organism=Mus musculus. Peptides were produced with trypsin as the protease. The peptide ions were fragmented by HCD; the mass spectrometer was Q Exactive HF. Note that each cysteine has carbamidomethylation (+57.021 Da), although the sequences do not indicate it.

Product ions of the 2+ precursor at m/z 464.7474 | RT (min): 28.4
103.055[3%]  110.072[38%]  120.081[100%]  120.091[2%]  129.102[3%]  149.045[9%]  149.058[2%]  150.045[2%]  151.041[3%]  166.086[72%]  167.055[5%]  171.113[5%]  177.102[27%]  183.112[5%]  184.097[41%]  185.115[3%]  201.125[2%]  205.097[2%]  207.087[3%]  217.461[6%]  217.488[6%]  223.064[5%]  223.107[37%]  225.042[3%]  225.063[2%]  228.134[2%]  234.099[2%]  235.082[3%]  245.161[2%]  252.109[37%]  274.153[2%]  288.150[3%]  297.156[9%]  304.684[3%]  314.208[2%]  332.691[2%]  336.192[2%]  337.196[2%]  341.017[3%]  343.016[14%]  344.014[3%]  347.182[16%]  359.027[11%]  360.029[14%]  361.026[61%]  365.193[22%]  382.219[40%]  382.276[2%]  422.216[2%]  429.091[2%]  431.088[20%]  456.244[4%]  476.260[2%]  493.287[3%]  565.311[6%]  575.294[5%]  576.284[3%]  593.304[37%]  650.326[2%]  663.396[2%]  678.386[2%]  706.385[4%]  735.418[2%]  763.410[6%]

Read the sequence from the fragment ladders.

Given a precursor m/z of 464.7474 and a charge of 2+, the neutral mass equals 927.480 Da.

The y ions, taken from the C-terminus, build up from water plus a proton (19.018):
y1 166.086: +147.068 = F
y2 223.107: +57.021 = G
y3 336.192: +113.085 = L/I
From the last y ion to the intact peptide (MH+): 592.30 = a stretch that the mass alone does not identify

b series, N-terminal residue first, counted from a proton (1.007):
b2 252.109: +251.102 = a mass that would fit H + N
b3 365.193: +113.084 = L/I
b 593.304: +228.111 = a mass that would fit D + L/I, or E + V, or M + P
b 706.385: +113.081 = L/I
b 763.410: +57.025 = G
Gap between the last b ion and the whole peptide (MH+, less water): 147.07 = F

From these steps alone: (251.102 Da)L(228.111 Da)LGF. L is written for L/I.

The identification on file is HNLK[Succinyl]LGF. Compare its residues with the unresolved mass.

Gap 251.102 -> HN (251.102)
Gap 228.111 -> K[Succinyl] (228.111)
The peptide's calculated mass is 927.481 Da.

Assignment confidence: probable, 90%
Peak identities:
| m/z | ion |
|---|---|
| 110.072 | imm H |
| 120.081 | imm F |
| 166.086 | y1 |
| 171.113 | int LG |
| 205.097 | y2-H2O |
| 223.107 | y2 |
| 228.134 | int NL |
| 234.099 | b2-H2O |
| 235.082 | b2-NH3 |
| 252.109 | b2 |
| 288.150 | b4-H2O 2+ |
| 297.156 | b4 2+ |
| 336.192 | y3 |
| 337.196 | a3 |
| 347.182 | b3-H2O |
| 365.193 | b3 |
| 456.244 | int NLK[Succinyl] |
| 565.311 | a4 |
| 575.294 | b4-H2O |
| 593.304 | b4 |
| 706.385 | b5 |
| 735.418 | a6 |
| 763.410 | b6 |